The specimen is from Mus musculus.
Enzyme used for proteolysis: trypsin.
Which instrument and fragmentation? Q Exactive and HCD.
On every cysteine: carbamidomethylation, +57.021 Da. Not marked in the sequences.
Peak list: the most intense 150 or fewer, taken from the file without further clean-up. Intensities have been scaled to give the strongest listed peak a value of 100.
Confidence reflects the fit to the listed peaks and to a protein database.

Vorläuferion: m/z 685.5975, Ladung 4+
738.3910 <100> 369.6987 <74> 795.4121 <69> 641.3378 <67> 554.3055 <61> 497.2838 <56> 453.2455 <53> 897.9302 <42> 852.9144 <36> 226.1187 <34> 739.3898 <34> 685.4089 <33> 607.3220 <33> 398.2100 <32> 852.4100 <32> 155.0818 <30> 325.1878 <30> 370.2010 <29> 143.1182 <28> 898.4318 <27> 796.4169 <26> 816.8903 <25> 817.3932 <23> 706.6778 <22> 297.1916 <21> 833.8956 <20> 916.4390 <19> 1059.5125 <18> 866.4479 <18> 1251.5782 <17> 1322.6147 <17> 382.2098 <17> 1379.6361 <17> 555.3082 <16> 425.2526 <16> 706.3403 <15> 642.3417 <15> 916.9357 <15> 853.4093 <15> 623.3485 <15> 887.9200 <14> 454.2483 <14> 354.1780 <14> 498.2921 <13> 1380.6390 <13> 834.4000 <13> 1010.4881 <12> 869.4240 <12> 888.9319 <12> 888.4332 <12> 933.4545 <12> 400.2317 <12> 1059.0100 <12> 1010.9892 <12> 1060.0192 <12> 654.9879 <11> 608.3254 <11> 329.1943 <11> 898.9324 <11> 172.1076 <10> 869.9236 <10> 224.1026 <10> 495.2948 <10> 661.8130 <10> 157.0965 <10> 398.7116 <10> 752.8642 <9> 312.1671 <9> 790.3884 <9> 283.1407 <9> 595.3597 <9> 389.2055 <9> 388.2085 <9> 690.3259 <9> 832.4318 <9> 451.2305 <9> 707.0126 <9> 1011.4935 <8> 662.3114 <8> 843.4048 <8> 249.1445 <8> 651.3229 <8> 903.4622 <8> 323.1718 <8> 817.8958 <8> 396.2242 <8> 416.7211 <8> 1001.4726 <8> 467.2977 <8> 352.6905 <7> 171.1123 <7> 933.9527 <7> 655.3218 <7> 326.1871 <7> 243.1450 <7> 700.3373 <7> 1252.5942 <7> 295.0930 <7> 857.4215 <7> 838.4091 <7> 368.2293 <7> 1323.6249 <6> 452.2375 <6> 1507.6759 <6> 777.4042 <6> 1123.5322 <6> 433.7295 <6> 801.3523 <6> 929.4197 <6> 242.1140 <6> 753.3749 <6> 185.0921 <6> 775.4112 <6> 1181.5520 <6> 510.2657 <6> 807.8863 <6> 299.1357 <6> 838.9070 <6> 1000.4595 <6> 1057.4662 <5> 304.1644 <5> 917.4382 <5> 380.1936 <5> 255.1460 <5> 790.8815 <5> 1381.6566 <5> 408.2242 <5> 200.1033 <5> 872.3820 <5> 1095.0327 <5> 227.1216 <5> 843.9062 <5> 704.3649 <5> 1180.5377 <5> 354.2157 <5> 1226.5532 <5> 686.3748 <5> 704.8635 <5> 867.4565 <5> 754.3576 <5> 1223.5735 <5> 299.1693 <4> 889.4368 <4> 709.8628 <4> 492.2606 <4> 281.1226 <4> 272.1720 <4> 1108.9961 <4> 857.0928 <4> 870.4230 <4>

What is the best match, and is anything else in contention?
GIPGAVGAPGPAGASGDRGEAGAAGPSGPAGPR (99%)

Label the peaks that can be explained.
272.17	y2+
329.19	y3+
400.23	y4+
497.28	y5+
249.14	y5++
554.31	y6+
641.34	y7+
738.39	y8+
369.70	y8++
795.41	y9+
398.21	y9++
866.45	y10+
433.73	y10++
704.36	y16++
790.39	y18++
833.90	y19++
869.42	y20++
897.93	y21++
933.45	y22++
654.99	y23+++
1010.49	y24++
1059.01	y25++
706.34	y25+++
857.09	y31+++
171.11	b2+
325.19	b4+
396.22	b5+
495.29	b6+
623.35	b8+
255.15	y2-NH3+
312.17	y3-NH3+
777.40	y9-H2O+
389.21	y9-H2O++
752.86	y17-H2O++
143.12	a2+
297.19	a4+
368.23	a5+
467.30	a6+
595.36	a8+
155.08	internal PG
157.10	internal VG
185.09	internal PS
200.10	internal AGA
224.10	internal GPS-H2O
226.12	internal PGA
242.11	internal GPS
283.14	internal GAPG
299.14	internal GPSG
299.17	internal AVGA
323.17	internal APGP
380.19	internal PGPAG
382.21	internal PGAVG
451.23	internal PGPAGA
453.25	internal PGAVGA
227.12	internal PGA isotope
370.20	y8++ isotope
398.71	y9++ isotope
454.25	internal PGAVGA isotope
498.29	y5+ isotope
555.31	y6+ isotope
642.34	y7+ isotope
655.32	y23+++ isotope
704.86	y16++ isotope
706.68	y25+++ isotope
707.01	y25+++ 2nd isotope
739.39	y8+ isotope
796.42	y9+ isotope
834.40	y19++ isotope
857.42	y31+++ isotope
867.46	y10+ isotope
869.92	y20++ isotope
870.42	y20++ 2nd isotope
898.43	y21++ isotope
898.93	y21++ 2nd isotope
933.95	y22++ isotope
1010.99	y24++ isotope
1011.49	y24++ 2nd isotope
1059.51	y25++ isotope
1060.02	y25++ 2nd isotope